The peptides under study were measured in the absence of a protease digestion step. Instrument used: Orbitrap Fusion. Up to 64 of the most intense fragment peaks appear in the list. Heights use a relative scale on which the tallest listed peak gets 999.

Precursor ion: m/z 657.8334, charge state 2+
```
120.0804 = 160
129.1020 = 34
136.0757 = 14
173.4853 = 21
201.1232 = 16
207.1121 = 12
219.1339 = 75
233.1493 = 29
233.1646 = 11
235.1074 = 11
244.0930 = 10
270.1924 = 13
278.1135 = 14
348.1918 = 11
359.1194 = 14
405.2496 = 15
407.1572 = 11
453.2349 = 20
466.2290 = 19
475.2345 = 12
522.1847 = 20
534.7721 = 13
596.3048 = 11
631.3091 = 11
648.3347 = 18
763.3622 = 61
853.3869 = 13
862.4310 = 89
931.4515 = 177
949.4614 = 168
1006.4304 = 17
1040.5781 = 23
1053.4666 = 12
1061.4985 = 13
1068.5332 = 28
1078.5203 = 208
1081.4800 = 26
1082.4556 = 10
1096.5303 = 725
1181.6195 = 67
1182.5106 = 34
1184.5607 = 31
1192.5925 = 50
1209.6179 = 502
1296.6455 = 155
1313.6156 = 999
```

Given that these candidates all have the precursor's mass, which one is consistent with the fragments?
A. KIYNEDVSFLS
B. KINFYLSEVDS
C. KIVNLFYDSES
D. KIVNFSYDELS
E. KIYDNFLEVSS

KIYNEDVSFLS, choice A. Ion matches (b and y): 10 for A, 1 for B, 1 for C, 3 for D and 2 for E.

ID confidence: 0.99
Marked peaks:
120.08  imm(F)
136.08  imm(Y)
201.12  y2-H2O
207.11  int(SF-CO)
219.13  y2
235.11  int(SF)
244.09  int(NE)
278.11  int(YN)
348.19  y3-H2O
359.12  int(NED)
405.25  b3
407.16  int(YNE)
453.23  y4
466.23  b8-H2O^2
475.23  b8^2
522.18  int(YNED)
596.30  b10-H2O^2
631.31  b5-NH3
648.33  b5
763.36  b6
862.43  b7
931.45  b8-H2O
949.46  b8
1068.53  a9
1078.52  b9-H2O
1096.53  b9
1181.62  a10
1192.59  b10-NH3
1209.62  b10